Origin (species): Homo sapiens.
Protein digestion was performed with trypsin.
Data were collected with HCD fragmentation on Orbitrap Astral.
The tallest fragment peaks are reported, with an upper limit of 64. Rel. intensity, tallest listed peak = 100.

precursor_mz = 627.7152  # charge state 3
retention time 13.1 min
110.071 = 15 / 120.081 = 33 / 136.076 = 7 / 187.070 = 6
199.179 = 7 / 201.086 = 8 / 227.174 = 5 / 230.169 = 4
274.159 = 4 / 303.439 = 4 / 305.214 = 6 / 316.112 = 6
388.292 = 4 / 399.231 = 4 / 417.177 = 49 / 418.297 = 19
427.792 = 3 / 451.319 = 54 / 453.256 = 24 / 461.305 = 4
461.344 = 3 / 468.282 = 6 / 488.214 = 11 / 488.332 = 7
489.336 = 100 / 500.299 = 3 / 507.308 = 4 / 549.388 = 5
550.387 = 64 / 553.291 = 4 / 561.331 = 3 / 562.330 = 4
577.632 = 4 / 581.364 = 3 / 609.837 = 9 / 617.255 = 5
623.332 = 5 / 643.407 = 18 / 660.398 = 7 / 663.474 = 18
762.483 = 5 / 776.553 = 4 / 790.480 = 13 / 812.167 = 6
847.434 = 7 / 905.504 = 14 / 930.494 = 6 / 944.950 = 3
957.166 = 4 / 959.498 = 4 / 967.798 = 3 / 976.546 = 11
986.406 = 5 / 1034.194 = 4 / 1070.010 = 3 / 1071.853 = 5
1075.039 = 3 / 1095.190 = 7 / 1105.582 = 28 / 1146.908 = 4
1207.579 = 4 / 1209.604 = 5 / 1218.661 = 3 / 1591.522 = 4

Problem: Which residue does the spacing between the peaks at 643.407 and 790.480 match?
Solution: With a residue mass of 147.068, phenylalanine (F) matches the gap of 147.073.

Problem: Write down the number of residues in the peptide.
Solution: Its length is 12 residues.

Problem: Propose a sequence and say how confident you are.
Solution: [+304.2071]-LAPGFDAELIVK[+304.2071]
Assignment confidence: firm, 99%

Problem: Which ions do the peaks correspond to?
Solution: 451.319 is y1+ | 550.387 is y2+ | 663.474 is y3+ | 776.553 is y4+ | 418.297 is b1+ | 489.336 is b2+ | 643.407 is b4+ | 790.480 is b5+ | 905.504 is b6+ | 976.546 is b7+ | 1105.582 is b8+ | 1218.661 is b9+ | 461.344 is a2+ | 762.483 is a5+ | 187.070 is int DA | 199.179 is int LI-CO | 201.086 is int AE | 227.174 is int LI | 316.112 is int DAE | 417.177 is int PGFD | 488.214 is int PGFDA | 617.255 is int PGFDAE | 120.081 is imm. F | 305.214 is cleaved tag